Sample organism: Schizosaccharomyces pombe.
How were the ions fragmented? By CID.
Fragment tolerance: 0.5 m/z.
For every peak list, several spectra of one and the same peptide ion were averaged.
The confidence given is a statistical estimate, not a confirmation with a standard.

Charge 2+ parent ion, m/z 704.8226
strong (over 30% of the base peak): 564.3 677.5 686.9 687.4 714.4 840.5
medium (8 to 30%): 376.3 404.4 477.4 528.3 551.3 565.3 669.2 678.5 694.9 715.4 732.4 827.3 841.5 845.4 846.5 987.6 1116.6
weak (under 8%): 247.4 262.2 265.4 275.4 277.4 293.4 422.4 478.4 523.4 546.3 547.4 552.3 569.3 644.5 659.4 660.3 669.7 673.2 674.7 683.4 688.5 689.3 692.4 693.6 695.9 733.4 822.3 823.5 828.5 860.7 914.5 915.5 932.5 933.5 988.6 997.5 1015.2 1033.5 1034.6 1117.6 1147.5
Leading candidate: EYEFYLSTNSR - secure, 99%
Mods: none
Protein match: Chromodomain helicase hrp1 (hrp1, Q9US25)
Species: Schizosaccharomyces pombe
Annotation: y2 = 262.2, y3 = 376.3, b3 = 422.4, y4 = 477.4, y4 isotope = 478.4, y5-H2O = 546.3, b4-H2O = 551.3, y5 = 564.3, y5 isotope = 565.3, b4 = 569.3, y6-H2O = 659.4, y6 = 677.5, y6 isotope = 678.5, b5-H2O = 714.4, b5-H2O isotope = 715.4, b5 = 732.4, b5 isotope = 733.4, y7-NH3 = 823.5, y7 = 840.5, y7 isotope = 841.5, b6 = 845.4, b6 isotope = 846.5, b7-H2O = 914.5, b7-H2O isotope = 915.5, b7 = 932.5, b7 isotope = 933.5, y8 = 987.6, y8 isotope = 988.6, b8 = 1033.5, b8 isotope = 1034.6, y9 = 1116.6, y9 isotope = 1117.6, b9 = 1147.5